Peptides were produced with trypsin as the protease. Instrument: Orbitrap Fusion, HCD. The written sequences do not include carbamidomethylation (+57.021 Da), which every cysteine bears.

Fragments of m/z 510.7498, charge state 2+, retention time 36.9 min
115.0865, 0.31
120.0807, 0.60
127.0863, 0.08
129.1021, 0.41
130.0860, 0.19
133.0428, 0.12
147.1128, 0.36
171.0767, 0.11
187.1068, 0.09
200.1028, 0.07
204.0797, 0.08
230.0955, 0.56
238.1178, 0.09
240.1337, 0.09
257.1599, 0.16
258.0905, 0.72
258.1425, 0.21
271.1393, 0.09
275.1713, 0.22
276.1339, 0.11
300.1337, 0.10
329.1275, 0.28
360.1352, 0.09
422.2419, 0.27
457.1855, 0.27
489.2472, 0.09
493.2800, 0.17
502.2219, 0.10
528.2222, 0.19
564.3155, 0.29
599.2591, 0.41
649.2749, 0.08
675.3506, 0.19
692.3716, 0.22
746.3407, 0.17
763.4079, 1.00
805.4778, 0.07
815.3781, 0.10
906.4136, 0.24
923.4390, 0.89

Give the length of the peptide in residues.
It has 9 residues.

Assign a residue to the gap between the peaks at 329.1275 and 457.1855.
The separation is 128.0580, consistent with glutamine (Q) at residue mass 128.0586.

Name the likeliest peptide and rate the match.
- PCAQAAFQK	99%

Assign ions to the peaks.
* 120.0807 = immonium F
* 129.1021 = y(1)-18
* 130.0860 = y(1)-17
* 133.0428 = immonium C(cam)
* 147.1128 = y(1)
* 200.1028 = int(AQ)
* 230.0955 = a(2)
* 257.1599 = y(2)-18
* 258.0905 = b(2)
* 258.1425 = y(2)-17
* 271.1393 = int(AQA)
* 275.1713 = y(2)
* 276.1339 = int(FQ)
* 329.1275 = b(3)
* 360.1352 = int(CAQ)
* 422.2419 = y(3)
* 457.1855 = b(4)
* 493.2800 = y(4)
* 528.2222 = b(5)
* 564.3155 = y(5)
* 599.2591 = b(6)
* 675.3506 = y(6)-17
* 692.3716 = y(6)
* 763.4079 = y(7)
* 906.4136 = y(8)-17
* 923.4390 = y(8)